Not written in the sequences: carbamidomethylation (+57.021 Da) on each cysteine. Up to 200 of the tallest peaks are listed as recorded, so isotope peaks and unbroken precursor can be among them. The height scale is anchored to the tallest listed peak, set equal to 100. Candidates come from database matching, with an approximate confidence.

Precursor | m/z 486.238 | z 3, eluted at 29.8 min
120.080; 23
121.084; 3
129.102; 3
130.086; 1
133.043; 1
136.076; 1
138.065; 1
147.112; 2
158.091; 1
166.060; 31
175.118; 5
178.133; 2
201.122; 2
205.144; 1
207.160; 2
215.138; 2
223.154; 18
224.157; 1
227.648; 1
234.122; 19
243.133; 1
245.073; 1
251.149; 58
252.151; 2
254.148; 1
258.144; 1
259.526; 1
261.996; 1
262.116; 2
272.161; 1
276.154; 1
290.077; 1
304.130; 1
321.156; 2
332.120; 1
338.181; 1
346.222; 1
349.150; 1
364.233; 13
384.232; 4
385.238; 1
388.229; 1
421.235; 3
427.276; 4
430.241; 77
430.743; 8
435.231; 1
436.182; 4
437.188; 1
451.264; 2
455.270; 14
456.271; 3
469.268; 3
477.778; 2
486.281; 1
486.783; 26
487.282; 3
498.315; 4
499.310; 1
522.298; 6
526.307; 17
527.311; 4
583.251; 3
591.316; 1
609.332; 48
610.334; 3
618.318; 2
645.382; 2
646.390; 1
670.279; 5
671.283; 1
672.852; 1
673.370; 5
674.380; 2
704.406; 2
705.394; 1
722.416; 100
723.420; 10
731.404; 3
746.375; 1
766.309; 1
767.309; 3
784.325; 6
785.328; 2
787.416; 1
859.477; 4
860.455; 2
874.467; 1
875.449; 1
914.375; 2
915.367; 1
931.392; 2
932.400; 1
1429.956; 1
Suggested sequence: RLNAAFNSFCEK, probability 99%
Calculated monoisotopic mass: 1455.6929 Da; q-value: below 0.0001; Protein: FACT complex subunit spt-16 (spt-16, Q9N5R9); Residues: 775-786; Organism: Caenorhabditis elegans; Order not shown by the fragments: R1-N3
Matched peaks: y_1 (147.11); y_2 (276.15); y_3 (436.18); y_4 (583.25); y_5 (670.28); y_6 (784.33); y_7 (931.39); b_3 (384.23); b_4 (455.27); b_5 (526.31); b_6 (673.37); b_7 (787.42); y_1-H2O (129.10); y_1-NH3 (130.09); y_2-H2O (258.14); y_6-H2O (766.31); y_6-NH3 (767.31); y_7-NH3 (914.38); a_4 (427.28); a_5 (498.32); a_6 (645.38); immonium F (120.08); immonium C(cam) (133.04); immonium F M+1 (121.08); b_3 M+1 (385.24); y_3 M+1 (437.19); b_4 M+1 (456.27); b_5 M+1 (527.31); a_6 M+1 (646.39); y_5 M+1 (671.28); y_6 M+1 (785.33); y_7 M+1 (932.40)

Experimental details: Sample from Caenorhabditis elegans. Enzyme: trypsin. Instrument and fragmentation method: Orbitrap Exploris 480, HCD.